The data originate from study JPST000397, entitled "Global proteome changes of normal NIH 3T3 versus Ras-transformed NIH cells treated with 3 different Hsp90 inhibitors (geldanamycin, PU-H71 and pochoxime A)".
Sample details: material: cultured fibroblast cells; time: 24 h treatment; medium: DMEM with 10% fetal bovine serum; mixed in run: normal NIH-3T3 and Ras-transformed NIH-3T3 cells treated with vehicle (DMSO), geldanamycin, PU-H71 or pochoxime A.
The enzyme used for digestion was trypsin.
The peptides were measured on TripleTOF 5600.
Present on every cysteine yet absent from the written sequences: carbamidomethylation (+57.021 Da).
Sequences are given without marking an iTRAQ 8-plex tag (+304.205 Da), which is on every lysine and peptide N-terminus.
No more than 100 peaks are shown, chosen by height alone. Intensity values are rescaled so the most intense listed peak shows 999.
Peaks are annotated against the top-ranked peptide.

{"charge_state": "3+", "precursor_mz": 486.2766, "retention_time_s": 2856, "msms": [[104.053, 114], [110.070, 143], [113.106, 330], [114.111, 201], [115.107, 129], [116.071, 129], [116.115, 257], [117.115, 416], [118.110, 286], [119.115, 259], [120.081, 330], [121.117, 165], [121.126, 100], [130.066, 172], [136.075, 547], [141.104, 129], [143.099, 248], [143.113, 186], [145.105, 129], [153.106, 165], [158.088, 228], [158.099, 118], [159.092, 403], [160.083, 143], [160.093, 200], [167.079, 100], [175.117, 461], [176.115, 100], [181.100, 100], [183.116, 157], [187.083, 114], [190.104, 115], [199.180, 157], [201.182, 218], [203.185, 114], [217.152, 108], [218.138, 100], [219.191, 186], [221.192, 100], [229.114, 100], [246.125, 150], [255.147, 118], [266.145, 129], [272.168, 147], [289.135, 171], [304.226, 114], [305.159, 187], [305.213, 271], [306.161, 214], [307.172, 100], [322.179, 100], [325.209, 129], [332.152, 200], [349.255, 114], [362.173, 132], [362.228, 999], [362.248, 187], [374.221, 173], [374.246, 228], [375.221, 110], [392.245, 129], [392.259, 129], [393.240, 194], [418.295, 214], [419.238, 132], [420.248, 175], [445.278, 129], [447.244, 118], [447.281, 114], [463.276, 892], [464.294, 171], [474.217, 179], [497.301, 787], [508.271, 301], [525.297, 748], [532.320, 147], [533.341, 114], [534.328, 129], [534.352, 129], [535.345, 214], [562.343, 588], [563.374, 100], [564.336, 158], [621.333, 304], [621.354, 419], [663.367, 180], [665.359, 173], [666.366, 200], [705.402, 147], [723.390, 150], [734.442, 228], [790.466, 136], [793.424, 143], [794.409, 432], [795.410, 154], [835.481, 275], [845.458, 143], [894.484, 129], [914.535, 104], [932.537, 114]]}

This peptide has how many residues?
Residue count: 9.

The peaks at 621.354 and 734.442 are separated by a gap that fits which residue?
Delta = 113.088; match: leucine or isoleucine (L/I) (residue mass 113.084).

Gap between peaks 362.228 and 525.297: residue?
Taking the difference yields 163.069, in agreement with tyrosine (Y), residue mass 163.063.

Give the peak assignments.
362.23,b1
497.30,a2
525.30,b2
136.08,Y immonium
175.12,y1
621.35,y4
117.12,reporter ion
159.09,W immonium
113.11,reporter ion
508.27,y3
118.11,reporter ion
835.48,y6
305.21,intact tag
119.12,reporter ion
116.12,reporter ion
734.44,y5
114.11,reporter ion
305.16,y2-NH3
121.12,reporter ion
246.13,y3-NH3^2
723.39,b4
362.17,internal YPT
115.11,reporter ion
932.54,y7
914.54,y7-H2O

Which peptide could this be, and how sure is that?
GYPTLLWFR (confidence 0.99)

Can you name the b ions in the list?
b1, b2 and b4.

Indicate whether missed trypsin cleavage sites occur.
None were missed.